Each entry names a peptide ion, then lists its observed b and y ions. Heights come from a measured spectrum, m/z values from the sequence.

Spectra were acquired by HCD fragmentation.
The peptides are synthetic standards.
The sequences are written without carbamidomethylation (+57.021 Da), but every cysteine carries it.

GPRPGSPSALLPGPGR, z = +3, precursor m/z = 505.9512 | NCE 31
mz 155.0815 abund 389 (b2+), mz 175.1190 abund 288 (y1+), mz 233.1321 abund 200 (b5++), mz 242.1373 abund 2025 (y5++), mz 298.6794 abund 225 (y6++), mz 329.1932 abund 290 (y3+), mz 368.6905 abund 140 (b8++), mz 386.2146 abund 812 (y4+),
mz 404.2090 abund 1576 (b9++), mz 460.7511 abund 1669 (b10++), mz 465.2568 abund 124 (b5+), mz 483.2674 abund 9999 (y5+), mz 517.2931 abund 417 (b11++), mz 552.2889 abund 302 (b6+), mz 596.3515 abund 810 (y6+), mz 709.4355 abund 240 (y7+),
mz 736.3737 abund 251 (b8+), mz 807.4108 abund 1972 (b9+), mz 920.4948 abund 2289 (b10+), mz 1033.5789 abund 538 (b11+)

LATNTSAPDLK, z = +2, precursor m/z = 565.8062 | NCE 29
mz 147.1128 abund 2048 (y1+), mz 185.1284 abund 8666 (b2+), mz 260.1969 abund 9037 (y2+), mz 272.1605 abund 52 (y5++), mz 286.1761 abund 2206 (b3+), mz 366.2003 abund 221 (y7++), mz 375.2238 abund 614 (y3+), mz 400.2191 abund 496 (b4+),
mz 423.2218 abund 393 (y8++), mz 472.2766 abund 9999 (y4+), mz 473.7456 abund 1124 (y9++), mz 501.2667 abund 699 (b5+), mz 509.2642 abund 195 (y10++), mz 543.3137 abund 4311 (y5+), mz 588.2988 abund 199 (b6+), mz 630.3457 abund 9467 (y6+),
mz 659.3359 abund 321 (b7+), mz 731.3934 abund 9203 (y7+), mz 845.4363 abund 6244 (y8+), mz 871.4156 abund 187 (b9+), mz 946.4840 abund 9389 (y9+), mz 1017.5211 abund 3134 (y10+)

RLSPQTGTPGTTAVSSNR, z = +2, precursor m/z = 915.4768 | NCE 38
mz 175.1190 abund 8090 (y1+), mz 270.1924 abund 1615 (b2+), mz 357.2245 abund 1742 (b3+), mz 376.1939 abund 1417 (y3+), mz 463.2259 abund 1687 (y4+), mz 633.3315 abund 1639 (y6+), mz 734.3792 abund 1907 (y7+), mz 841.4526 abund 8100 (b8+),
mz 989.5010 abund 9999 (y10+), mz 1090.5487 abund 1738 (y11+), mz 1147.5702 abund 4287 (y12+), mz 1248.6179 abund 1565 (y13+), mz 1268.6593 abund 2895 (b13+), mz 1473.7292 abund 4245 (y15+), mz 1560.7612 abund 1828 (y16+), mz 1655.8347 abund 2556 (b17+),
mz 1673.8453 abund 2225 (y17+)

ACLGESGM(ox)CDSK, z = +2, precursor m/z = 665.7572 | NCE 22
mz 147.1128 abund 334 (y1+), mz 232.0750 abund 9999 (b2+), mz 234.1448 abund 1329 (y2+), mz 345.1591 abund 3740 (b3+), mz 349.1718 abund 254 (y3+), mz 402.1806 abund 1252 (b4+), mz 509.2024 abund 946 (y4+), mz 531.2231 abund 1902 (b5+),
mz 550.2233 abund 3859 (y10++), mz 618.2552 abund 710 (b6+), mz 630.2387 abund 2134 (y11++), mz 713.2593 abund 2883 (y6+), mz 800.2913 abund 4907 (y7+), mz 822.3121 abund 590 (b8+), mz 929.3339 abund 2066 (y8+), mz 986.3553 abund 9779 (y9+),
mz 1097.3696 abund 842 (b10+), mz 1099.4395 abund 8393 (y10+)

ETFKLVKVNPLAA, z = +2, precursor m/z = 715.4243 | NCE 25
mz 161.0921 abund 522 (y2+), mz 231.0975 abund 1236 (b2+), mz 274.1761 abund 179 (y3+), mz 371.2289 abund 5102 (y4+), mz 378.1660 abund 652 (b3+), mz 485.2718 abund 1880 (y5+), mz 506.2609 abund 1448 (b4+), mz 526.8450 abund 887 (y10++),
mz 530.3135 abund 682 (b9++), mz 578.8398 abund 1301 (b10++), mz 584.3402 abund 366 (y6+), mz 600.3792 abund 2275 (y11++), mz 619.3450 abund 3000 (b5+), mz 635.3819 abund 9730 (b11++), mz 650.9030 abund 1384 (y12++), mz 670.9005 abund 9999 (b12++),
mz 712.4352 abund 3286 (y7+), mz 718.4134 abund 6440 (b6+), mz 811.5036 abund 3364 (y8+), mz 846.5084 abund 571 (b7+), mz 924.5877 abund 3750 (y9+), mz 945.5768 abund 1708 (b8+), mz 1052.6826 abund 1163 (y10+), mz 1059.6198 abund 2676 (b9+),
mz 1199.7511 abund 367 (y11+), mz 1269.7566 abund 113 (b11+)